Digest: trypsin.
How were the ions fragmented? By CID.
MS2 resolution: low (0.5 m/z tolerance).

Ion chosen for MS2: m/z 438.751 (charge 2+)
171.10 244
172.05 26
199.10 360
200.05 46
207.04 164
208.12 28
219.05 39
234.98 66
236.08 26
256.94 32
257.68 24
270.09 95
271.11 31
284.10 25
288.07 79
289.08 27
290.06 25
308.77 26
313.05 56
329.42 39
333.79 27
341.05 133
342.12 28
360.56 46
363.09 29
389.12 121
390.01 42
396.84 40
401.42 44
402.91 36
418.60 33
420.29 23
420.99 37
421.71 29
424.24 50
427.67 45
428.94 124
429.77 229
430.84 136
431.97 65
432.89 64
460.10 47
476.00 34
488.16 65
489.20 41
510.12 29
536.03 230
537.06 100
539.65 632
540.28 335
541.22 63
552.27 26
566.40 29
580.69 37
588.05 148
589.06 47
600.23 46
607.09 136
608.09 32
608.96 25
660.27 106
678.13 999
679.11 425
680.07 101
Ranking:
  VVAAFVDR | fairly confident
Intensity explained: 50% | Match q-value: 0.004 | Neutral mass: 875.487 Da | Order taken from the database: V6-R8
Peak labels: a2+ (171.10) | b2+ (199.10) | b3+ (270.09) | b4+ (341.05) | y3+ (389.12) | y3+ isotope (390.01) | prec-H2O++ (429.77) | b5+ (488.16) | y4+ (536.03) | y4+ isotope (537.06) | y5+ (607.09) | y5+ isotope (608.09) | y6-H2O+ (660.27) | y6+ (678.13) | y6+ isotope (679.11)